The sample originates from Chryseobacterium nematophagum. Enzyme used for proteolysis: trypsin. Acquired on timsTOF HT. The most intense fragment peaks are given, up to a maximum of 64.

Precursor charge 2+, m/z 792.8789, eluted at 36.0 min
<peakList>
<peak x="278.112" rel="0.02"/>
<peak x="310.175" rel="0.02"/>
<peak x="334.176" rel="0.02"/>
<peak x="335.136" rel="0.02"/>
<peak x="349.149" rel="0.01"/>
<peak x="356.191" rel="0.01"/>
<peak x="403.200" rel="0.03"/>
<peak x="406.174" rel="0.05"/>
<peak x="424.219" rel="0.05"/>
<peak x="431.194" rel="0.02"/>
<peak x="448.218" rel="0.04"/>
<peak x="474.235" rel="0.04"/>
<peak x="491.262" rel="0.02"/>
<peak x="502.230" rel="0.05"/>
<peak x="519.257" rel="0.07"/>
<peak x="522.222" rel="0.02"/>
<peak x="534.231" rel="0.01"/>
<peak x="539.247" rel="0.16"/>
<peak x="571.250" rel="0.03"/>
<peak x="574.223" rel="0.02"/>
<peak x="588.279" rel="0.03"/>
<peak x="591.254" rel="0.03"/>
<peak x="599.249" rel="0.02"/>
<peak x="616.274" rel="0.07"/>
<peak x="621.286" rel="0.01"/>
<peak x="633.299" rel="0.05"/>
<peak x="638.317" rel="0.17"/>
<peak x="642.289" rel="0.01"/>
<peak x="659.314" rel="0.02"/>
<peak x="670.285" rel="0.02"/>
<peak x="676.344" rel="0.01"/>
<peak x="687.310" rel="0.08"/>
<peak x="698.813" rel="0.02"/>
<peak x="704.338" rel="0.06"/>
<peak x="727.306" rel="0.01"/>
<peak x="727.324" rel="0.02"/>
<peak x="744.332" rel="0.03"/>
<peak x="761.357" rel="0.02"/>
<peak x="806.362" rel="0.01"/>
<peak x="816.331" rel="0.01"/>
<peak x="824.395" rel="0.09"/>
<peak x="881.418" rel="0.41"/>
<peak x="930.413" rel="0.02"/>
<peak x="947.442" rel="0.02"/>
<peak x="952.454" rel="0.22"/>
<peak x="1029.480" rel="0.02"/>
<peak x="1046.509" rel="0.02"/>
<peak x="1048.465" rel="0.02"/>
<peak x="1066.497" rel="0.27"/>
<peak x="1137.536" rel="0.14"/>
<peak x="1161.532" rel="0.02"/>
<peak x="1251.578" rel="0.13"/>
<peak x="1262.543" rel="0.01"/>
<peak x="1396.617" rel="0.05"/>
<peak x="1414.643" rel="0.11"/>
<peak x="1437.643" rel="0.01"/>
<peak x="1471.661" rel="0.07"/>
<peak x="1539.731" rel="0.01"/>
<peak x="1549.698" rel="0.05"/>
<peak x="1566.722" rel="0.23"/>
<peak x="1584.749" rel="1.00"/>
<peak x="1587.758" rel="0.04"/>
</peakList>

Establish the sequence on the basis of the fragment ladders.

Since the precursor at m/z 792.8789 has charge 2+, its neutral mass is 1583.743 Da.

y series (read from the C-terminus; start 19.018, water plus a proton):
y2 310.175: +291.157 = a gap consistent with K + Y
y3 424.219: +114.044 = N
y4 539.247: +115.028 = D
y5 638.317: +99.070 = V
y6 824.395: +186.078 = W
y7 881.418: +57.023 = G
y8 952.454: +71.036 = A
y9 1066.497: +114.043 = N
y10 1137.536: +71.039 = A
y11 1251.578: +114.042 = N
y12 1414.643: +163.065 = Y
y13 1471.661: +57.018 = G
Remaining mass between the last y ion and MH+: 113.09 = L/I

b ladder as read from the N-terminus, with a proton (1.007) as the base:
b 334.176: +333.169 = unidentified residues
b 448.218: +114.042 = N
b 519.257: +71.039 = A
b 633.299: +114.042 = N
b 704.338: +71.039 = A
b 761.357: +57.019 = G
b 947.442: +186.085 = W
b 1046.509: +99.067 = V
b 1161.532: +115.023 = D
What is left from the last b ion to MH+ less water: 405.21 = unidentified residues

Sequence with mass gaps: LGYNANAGWVDN{291.157}. Mass does not tell L from I, so L stands for either.

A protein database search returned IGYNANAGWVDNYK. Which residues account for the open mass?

- YK: calculated 291.158, observed 291.157
The whole peptide comes to 1583.737 Da, against 1583.743 measured.

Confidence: 99%
Assigned peaks:
m/z 278.112: internal YN
m/z 310.175: y2
m/z 334.176: b3
m/z 335.136: internal GYN
m/z 349.149: internal YNA
m/z 406.174: internal GYNA
m/z 424.219: y3
m/z 431.194: b4-NH3
m/z 448.218: b4
m/z 491.262: a5
m/z 502.230: b5-NH3
m/z 519.257: b5
m/z 522.222: y4-NH3
m/z 539.247: y4
m/z 616.274: b6-NH3
m/z 621.286: y5-NH3
m/z 633.299: b6
m/z 638.317: y5
m/z 676.344: a7
m/z 687.310: b7-NH3
m/z 698.813: y12-H2O^2
m/z 704.338: b7
m/z 727.324: y13-H2O^2
m/z 744.332: b8-NH3
m/z 761.357: b8
m/z 824.395: y6
m/z 881.418: y7
m/z 930.413: b9-NH3
m/z 947.442: b9
m/z 952.454: y8
m/z 1029.480: b10-NH3
m/z 1046.509: b10
m/z 1066.497: y9
m/z 1137.536: y10
m/z 1161.532: b11
m/z 1251.578: y11
m/z 1414.643: y12
m/z 1471.661: y13
m/z 1584.749: precursor